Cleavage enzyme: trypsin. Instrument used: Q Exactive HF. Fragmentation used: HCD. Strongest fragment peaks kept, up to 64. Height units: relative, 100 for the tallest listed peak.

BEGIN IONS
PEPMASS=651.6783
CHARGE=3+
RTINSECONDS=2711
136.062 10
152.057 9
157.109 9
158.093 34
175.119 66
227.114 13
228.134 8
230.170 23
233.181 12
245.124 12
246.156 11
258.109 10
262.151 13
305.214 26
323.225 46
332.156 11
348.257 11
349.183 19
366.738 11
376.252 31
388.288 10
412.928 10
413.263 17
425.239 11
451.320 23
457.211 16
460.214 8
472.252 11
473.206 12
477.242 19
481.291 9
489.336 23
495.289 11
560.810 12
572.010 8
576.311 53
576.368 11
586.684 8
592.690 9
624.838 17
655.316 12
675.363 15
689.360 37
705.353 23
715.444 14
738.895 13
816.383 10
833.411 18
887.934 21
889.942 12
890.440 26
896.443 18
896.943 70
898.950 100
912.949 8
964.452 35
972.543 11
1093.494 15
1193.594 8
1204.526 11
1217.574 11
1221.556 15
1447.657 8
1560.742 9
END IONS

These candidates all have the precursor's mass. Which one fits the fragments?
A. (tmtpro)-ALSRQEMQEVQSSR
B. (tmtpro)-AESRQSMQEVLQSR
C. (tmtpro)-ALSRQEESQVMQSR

The answer is A, (tmtpro)-ALSRQEMQEVQSSR. Series b and y, matched ions: 19 for A, 4 for B and 11 for C.

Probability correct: 0.99
Fragment matches: 175.119 (y1); 262.151 (y2); 349.183 (y3); 477.242 (y4); 576.311 (y5); 705.353 (y6); 833.411 (y7); 964.452 (y8); 1093.494 (y9); 1221.556 (y10); 376.252 (b1); 489.336 (b2); 576.368 (b3); 366.738 (b4^2); 495.289 (b6^2); 560.810 (b7^2); 624.838 (b8^2); 689.360 (b9^2); 738.895 (b10^2); 157.109 (y1-H2O); 158.093 (y1-NH3); 245.124 (y2-NH3); 332.156 (y3-NH3); 460.214 (y4-NH3); 816.383 (y7-NH3); 1204.526 (y10-NH3); 1447.657 (y12-NH3); 1560.742 (y13-NH3); 715.444 (b4-NH3); 972.543 (b6-NH3); 348.257 (a1); 228.134 (int VQ); 258.109 (int QE); 305.214 (intact tag)